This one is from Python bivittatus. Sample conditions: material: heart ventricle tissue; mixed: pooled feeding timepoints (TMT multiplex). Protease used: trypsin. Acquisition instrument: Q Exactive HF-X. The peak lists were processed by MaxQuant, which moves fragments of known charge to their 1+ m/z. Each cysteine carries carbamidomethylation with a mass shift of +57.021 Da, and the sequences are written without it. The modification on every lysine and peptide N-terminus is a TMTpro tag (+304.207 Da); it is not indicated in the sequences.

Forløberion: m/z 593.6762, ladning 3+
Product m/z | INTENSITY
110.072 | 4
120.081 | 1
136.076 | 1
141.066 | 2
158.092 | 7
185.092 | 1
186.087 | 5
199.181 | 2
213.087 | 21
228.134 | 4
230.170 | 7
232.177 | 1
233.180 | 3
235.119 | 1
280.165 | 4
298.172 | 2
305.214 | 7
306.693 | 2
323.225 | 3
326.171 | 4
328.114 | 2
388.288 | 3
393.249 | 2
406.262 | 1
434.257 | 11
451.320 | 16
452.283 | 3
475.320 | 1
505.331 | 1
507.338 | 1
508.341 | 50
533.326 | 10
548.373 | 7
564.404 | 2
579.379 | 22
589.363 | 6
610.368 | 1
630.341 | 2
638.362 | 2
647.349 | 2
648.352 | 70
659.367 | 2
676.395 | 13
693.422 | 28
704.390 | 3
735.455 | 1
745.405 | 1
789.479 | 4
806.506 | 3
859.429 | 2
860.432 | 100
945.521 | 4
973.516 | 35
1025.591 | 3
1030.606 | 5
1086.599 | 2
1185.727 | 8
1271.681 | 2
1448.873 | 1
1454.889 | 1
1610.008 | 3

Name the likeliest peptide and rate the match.
EVDPDLINAGK
Reliability: 99%

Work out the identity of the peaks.
| m/z | ion |
|---|---|
| 158.092 | NA-CO internal |
| 185.092 | DP-CO internal |
| 186.087 | NA internal |
| 213.087 | DP internal |
| 228.134 | IN internal |
| 305.214 | cleaved tag |
| 326.171 | PDL internal |
| 328.114 | DPD internal |
| 406.262 | a1 |
| 434.257 | b1 |
| 451.320 | y1 |
| 505.331 | a2 |
| 508.341 | y2 |
| 533.326 | b2 |
| 579.379 | y3 |
| 630.341 | b3-H2O |
| 648.352 | b3 |
| 676.395 | y4-NH3 |
| 693.422 | y4 |
| 745.405 | b4 |
| 789.479 | y5-NH3 |
| 806.506 | y5 |
| 860.432 | b5 |
| 945.521 | a6 |
| 973.516 | b6 |
| 1086.599 | b7 |
| 1271.681 | b9 |